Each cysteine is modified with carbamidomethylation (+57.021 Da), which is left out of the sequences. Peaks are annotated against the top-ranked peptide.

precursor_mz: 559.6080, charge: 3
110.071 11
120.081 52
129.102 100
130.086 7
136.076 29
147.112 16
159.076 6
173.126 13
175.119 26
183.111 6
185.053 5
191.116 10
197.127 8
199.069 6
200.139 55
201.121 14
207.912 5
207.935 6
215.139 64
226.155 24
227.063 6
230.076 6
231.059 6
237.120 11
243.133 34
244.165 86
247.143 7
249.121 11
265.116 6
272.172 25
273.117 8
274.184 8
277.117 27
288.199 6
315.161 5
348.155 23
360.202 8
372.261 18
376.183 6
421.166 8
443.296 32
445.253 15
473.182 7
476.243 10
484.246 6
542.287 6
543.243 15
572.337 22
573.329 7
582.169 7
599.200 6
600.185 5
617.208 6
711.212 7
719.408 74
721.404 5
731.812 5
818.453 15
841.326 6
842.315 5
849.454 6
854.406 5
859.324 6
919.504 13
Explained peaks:
147.112  y1 +K
244.165  y2 +P
372.261  y3 +K
443.296  y4 +A
572.337  y5 +E
719.408  y6 +F
360.202  y6++
243.133  b2 +IE
473.182  b4 +DD
129.102  y1-H2O
130.086  y1-NH3
226.155  y2-H2O
841.326  b8-H2O
842.315  b8-NH3
215.139  a2
173.126  int(TV-CO)
183.111  int(TV-H2O)
200.139  int(AK)
201.121  int(TV)
230.076  int(DN)
231.059  int(DD)
247.143  int(VF)
249.121  int(FE-CO)
273.117  int(GNT)
277.117  int(FE)
348.155  int(FEA)
376.183  int(VFE)
120.081  Imm-F
Peptide matches:
#1 IEDDNGNTVFEAKPK: 99%
Mods: none; Elemental formula: C72H113N19O27; Theoretical neutral mass: 1675.8053 Da; Explained intensity: 69%; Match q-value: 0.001; Precursor neutral mass: 1675.802 Da; Stretches of unproven order: I1-E2, N5-V9

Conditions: Enzyme: trypsin. Instrument: Q Exactive; fragmentation: HCD.